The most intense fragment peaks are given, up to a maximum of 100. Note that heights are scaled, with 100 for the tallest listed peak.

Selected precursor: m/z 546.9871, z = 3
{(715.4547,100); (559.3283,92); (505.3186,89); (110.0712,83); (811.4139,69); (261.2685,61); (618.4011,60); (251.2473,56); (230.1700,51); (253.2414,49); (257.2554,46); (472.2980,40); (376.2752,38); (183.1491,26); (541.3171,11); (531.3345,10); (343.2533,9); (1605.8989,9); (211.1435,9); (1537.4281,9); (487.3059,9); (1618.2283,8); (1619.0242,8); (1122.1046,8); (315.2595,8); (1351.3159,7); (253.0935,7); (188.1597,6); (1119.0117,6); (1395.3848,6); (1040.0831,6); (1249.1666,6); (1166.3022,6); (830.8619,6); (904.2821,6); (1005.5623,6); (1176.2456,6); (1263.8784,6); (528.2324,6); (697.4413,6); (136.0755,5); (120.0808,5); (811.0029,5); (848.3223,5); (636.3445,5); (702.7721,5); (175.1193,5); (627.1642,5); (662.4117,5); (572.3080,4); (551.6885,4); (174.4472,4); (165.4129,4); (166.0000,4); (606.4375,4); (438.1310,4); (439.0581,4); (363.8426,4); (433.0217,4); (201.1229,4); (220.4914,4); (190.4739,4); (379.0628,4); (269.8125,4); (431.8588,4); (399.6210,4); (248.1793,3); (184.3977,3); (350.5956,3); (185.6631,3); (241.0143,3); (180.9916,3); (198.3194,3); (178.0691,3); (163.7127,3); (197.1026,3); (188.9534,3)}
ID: [TMT6plex]-IESHDLPIEK[TMT6plex] - 99%
Molecular formula: C68[13C]8H125N15[15N]2O22
Calculated mass: 1637.9394 Da
Share of listed intensity explained: 59%
Cleavages seen: 8 of 9
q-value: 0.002
Source protein: Ubiquitin carboxyl-terminal hydrolase 7 (MGAL_10B065698, A0A8B6CAT0)
Observed mass: 1637.939 Da
Fragment annotation:
376.2752 → y1
505.3186 → y2
618.4011 → y3
715.4547 → y4
343.2533 → b1
472.2980 → b2
559.3283 → b3
811.4139 → b5
487.3059 → y2-H2O
697.4413 → y4-H2O
315.2595 → a1
531.3345 → a3
183.1491 → int LP-CO
211.1435 → int LP
253.0935 → int HD
110.0712 → Imm-H
230.1700 → tag ion

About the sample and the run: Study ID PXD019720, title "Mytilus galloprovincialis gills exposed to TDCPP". The sample derives from Mytilus galloprovincialis. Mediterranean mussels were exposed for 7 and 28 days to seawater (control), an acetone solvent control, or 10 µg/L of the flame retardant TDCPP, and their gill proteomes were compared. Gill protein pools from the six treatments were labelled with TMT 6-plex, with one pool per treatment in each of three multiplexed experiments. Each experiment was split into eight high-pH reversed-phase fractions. Sample conditions: run type: fraction series; material: gills; mixed conditions: control, solvent control (acetone) and TDCPP 10 µg/L at 7 and 28 days; extract: high pH reversed-phase peptide fraction; fraction: fraction 3. Enzyme: trypsin. Data acquired on LTQ Orbitrap Elite.